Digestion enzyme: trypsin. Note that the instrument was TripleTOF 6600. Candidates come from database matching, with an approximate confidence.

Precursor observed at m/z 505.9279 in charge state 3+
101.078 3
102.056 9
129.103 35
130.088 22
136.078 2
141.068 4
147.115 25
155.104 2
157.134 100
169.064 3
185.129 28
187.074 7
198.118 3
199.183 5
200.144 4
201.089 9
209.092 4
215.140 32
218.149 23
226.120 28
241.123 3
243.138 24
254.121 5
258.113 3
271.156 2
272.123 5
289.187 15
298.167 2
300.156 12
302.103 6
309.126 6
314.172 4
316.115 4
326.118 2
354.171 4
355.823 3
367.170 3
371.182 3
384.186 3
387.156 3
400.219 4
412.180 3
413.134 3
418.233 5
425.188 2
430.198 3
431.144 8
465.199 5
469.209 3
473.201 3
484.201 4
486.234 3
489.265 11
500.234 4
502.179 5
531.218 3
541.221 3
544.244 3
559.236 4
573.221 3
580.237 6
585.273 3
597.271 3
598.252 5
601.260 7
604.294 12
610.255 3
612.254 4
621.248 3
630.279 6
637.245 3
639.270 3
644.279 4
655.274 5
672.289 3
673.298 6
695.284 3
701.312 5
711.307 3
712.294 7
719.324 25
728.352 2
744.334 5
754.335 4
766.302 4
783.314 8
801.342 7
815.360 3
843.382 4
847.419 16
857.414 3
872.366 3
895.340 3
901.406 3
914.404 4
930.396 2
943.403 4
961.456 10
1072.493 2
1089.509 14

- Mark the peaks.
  {"147.115": "y1", "218.149": "y2", "289.187": "y3", "418.233": "y4", "489.265": "y5", "604.294": "y6", "719.324": "y7", "847.419": "y8", "961.456": "y9", "1089.509": "y11", "185.129": "b2", "129.103": "y1-H2O", "130.088": "y1-NH3", "400.219": "y4-H2O", "701.312": "y7-H2O", "1072.493": "y11-NH3", "601.260": "y12-NH3++", "157.134": "a2", "201.089": "int(AE)", "272.123": "int(AEA)", "300.156": "int(LEG)", "316.115": "int(DAE)", "431.144": "int(DDAE)", "473.201": "int(NKDD)", "102.056": "Imm-E"}

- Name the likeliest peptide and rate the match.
    AILEGANKDDAEAAK - high, 99%

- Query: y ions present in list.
  y1, y2, y3, y4, y5, y6, y7, y8, y9 and y11.

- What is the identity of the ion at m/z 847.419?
  m/z 847.419 = y8; the last 8 residues (KDDAEAAK), charge 1+.

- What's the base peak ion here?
  The signal at m/z 157.134 corresponds to a2, namely the first 2 residues (AI), charge 1+, minus CO.